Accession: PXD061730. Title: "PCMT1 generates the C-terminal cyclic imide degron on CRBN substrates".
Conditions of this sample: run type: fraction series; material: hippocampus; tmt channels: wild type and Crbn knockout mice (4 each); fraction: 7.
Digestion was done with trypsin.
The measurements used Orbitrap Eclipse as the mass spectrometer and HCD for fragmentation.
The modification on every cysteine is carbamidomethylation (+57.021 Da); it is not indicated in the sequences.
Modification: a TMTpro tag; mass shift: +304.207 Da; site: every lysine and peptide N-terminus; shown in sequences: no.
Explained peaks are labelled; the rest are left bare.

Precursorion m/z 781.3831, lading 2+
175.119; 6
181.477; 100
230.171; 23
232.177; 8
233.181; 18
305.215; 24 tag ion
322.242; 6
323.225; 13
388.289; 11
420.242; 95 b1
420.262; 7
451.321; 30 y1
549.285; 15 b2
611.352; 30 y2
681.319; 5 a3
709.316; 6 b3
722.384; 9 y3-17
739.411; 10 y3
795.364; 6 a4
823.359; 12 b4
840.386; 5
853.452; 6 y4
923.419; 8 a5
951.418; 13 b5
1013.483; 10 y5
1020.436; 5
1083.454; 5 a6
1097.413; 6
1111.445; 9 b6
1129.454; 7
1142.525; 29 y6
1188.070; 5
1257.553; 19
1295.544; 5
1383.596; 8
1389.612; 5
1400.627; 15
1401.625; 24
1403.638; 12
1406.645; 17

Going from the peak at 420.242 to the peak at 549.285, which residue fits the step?
The gap amounts to 129.043; the matching residue is glutamate (E) at residue mass 129.043.

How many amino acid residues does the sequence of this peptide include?
It contains 7 residues.

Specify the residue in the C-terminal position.
K (lysine).

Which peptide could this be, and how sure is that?
1. N(+0.98)ECNQCK: high

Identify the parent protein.
RNA-binding protein FUS (FUS, P35637, Homo sapiens), residues 442 to 448 (other genes whose proteins hold it: 3).

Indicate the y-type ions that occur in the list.
y1, y2, y3, y4, y5 and y6.

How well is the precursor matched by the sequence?
That is an error of -0.3 ppm, since the calculated m/z is 781.3834.